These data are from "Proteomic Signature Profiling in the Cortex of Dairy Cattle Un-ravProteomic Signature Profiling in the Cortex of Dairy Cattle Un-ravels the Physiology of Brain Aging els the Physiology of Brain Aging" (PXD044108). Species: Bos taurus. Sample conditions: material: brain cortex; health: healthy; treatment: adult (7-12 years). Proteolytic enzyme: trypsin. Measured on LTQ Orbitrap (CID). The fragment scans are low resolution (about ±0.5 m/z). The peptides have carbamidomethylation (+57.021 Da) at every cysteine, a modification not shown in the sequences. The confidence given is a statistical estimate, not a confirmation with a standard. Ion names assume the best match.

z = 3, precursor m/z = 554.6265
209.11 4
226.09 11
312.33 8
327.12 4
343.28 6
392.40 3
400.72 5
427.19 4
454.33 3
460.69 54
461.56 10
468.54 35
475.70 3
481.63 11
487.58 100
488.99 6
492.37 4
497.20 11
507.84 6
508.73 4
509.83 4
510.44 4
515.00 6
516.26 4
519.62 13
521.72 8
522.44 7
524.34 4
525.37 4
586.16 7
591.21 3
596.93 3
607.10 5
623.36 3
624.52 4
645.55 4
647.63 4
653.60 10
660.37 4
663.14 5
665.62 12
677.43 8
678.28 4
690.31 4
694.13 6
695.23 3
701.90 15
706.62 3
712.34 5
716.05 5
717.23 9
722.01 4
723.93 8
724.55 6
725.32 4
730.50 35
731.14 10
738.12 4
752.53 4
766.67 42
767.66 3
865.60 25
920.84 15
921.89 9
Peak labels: 524.34 = y4 | 623.36 = y5 | 312.33 = y5 2+ | 752.53 = y6 | 460.69 = y8 2+ | 510.44 = y9 2+ | 653.60 = y13 2+ | 701.90 = y14 2+ | 468.54 = y14 3+ | 730.50 = y15 2+ | 487.58 = y15 3+ | 586.16 = b7
Sequence: TTGPGGDGVPAEVHIVR
Chance of being right: 0.99
Theoretical neutral mass: 1660.8533 Da
Share of listed intensity explained: 43%
Cleavages seen: 9 of 16
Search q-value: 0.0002
From protein: Contactin-2 (CNTN2, E1BPC9)